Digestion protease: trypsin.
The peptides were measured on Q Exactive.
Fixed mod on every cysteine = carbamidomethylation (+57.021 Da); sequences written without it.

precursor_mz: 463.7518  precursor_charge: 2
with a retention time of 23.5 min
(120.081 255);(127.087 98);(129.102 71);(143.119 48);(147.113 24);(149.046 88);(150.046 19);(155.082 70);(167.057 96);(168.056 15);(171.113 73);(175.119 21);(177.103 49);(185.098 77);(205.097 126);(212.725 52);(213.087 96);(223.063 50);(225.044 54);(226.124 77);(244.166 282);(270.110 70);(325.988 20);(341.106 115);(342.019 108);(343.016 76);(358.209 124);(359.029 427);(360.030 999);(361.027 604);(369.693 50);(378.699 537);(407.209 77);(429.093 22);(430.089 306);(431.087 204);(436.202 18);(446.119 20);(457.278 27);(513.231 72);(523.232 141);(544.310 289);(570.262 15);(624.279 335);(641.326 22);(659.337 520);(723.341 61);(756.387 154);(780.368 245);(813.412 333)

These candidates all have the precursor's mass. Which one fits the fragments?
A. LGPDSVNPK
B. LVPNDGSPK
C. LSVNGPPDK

A. Matched b and y ion counts: 11 for A, 4 for B and 3 for C.

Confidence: 0.99
Annotated peaks:
| m/z | ion |
|---|---|
| 129.102 | y1-H2O |
| 143.119 | a2 |
| 147.113 | y1 |
| 171.113 | b2 |
| 244.166 | y2 |
| 270.110 | int GPD |
| 358.209 | y3 |
| 369.693 | y7-H2O++ |
| 378.699 | y7++ |
| 407.209 | y8++ |
| 457.278 | y4 |
| 513.231 | int PDSVN |
| 544.310 | y5 |
| 641.326 | y6-H2O |
| 659.337 | y6 |
| 756.387 | y7 |
| 813.412 | y8 |